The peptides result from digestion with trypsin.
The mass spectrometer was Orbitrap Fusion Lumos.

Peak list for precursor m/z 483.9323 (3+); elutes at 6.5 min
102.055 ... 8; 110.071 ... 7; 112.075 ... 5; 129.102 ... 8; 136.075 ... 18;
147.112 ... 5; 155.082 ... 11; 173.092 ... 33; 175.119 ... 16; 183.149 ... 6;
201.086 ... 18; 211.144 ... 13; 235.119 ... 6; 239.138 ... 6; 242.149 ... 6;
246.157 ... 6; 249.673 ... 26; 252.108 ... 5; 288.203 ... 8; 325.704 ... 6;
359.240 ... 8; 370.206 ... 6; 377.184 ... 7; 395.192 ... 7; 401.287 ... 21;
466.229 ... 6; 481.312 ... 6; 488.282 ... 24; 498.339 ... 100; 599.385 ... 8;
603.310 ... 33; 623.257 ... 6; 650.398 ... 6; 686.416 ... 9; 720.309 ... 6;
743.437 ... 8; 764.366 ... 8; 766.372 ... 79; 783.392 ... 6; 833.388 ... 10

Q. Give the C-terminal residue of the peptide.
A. Arginine [R].

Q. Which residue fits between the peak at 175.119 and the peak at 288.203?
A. The step is 113.084; leucine or isoleucine (L/I) has residue mass 113.084 and matches it.

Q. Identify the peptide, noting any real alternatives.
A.
1. LPHNGSTGSTPLLR, 0.99

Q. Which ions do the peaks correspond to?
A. 175.119: y1 | 288.203: y2 | 401.287: y3 | 498.339: y4 | 249.673: y4^2+ | 599.385: y5 | 686.416: y6 | 743.437: y7 | 211.144: b2 | 764.366: b8 | 481.312: y4-17 | 833.388: b9-18 | 183.149: a2 | 235.119: int PH | 252.108: int HN | 110.071: H immonium

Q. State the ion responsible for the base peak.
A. m/z: 498.339 | Ion: y4 | Description: the last 4 residues (PLLR), charge 1+

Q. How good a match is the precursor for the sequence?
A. Error +1.0 ppm vs. calculated m/z 483.9318.